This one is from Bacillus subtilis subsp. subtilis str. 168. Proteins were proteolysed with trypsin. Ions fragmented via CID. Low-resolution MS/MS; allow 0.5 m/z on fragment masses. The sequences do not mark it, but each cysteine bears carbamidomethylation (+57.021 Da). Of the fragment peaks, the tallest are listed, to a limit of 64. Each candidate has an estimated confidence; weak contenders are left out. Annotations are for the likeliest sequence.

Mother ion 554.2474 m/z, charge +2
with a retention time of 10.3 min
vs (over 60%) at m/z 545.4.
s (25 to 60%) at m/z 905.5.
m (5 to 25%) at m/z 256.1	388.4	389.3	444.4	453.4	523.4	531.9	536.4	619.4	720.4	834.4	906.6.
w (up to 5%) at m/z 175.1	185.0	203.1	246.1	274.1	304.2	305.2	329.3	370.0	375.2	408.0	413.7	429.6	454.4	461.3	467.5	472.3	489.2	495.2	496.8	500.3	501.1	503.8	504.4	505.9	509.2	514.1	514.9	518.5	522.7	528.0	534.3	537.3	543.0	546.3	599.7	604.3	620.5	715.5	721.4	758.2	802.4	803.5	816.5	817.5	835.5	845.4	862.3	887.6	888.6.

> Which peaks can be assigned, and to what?
- b2-H2O, 185.0
- b2, 203.1
- b3-H2O, 256.1
- y3, 375.2
- b4, 388.4
- y8-H2O^2, 444.4
- y8^2, 453.4
- b5-NH3, 472.3
- b5, 489.2
- y9^2, 503.8
- y4, 504.4
- p-H2O^2, 545.4
- y5, 619.4
- y5 M+1, 620.5
- y6, 720.4
- y6 M+1, 721.4
- y7-H2O, 816.5
- y7-H2O M+1, 817.5
- y7, 834.4
- y7 M+1, 835.5
- b8-NH3, 845.4
- b8, 862.3
- y8, 905.5
- y8 M+1, 906.6

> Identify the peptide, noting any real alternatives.
1) TTANTDEEAR: 99%